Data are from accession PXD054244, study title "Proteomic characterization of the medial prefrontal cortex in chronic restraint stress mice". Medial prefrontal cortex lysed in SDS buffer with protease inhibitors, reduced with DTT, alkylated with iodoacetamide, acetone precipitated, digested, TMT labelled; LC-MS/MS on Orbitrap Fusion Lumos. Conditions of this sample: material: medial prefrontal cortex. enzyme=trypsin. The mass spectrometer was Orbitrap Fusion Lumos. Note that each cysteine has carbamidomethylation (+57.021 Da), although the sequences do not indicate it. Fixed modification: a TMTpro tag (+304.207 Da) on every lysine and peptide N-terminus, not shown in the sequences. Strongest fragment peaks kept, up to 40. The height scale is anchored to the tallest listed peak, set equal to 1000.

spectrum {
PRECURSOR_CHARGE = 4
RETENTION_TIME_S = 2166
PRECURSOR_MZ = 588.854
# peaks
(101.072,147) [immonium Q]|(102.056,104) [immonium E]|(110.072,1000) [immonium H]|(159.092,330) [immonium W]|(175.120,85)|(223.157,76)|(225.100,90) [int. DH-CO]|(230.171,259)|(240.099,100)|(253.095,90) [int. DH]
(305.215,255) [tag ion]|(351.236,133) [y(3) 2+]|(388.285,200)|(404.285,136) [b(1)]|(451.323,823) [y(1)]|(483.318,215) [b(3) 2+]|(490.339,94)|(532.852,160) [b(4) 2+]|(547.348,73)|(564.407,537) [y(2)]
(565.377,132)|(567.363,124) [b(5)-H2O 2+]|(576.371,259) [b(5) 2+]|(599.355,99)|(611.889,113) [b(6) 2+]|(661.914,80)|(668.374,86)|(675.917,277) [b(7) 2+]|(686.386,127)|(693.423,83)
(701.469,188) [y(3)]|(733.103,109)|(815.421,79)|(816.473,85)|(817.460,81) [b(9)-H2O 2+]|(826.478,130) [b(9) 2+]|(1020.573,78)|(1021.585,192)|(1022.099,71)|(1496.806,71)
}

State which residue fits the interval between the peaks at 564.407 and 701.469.
They sit 137.062 apart, and that matches histidine (H) (residue mass 137.059).

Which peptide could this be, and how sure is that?
VKEVSAQWDHLK, probability 99%

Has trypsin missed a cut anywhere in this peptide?
1 skipped, after K2.

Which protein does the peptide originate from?
Spectrin beta chain, erythrocytic (Sptb, P15508), residues 710 to 721.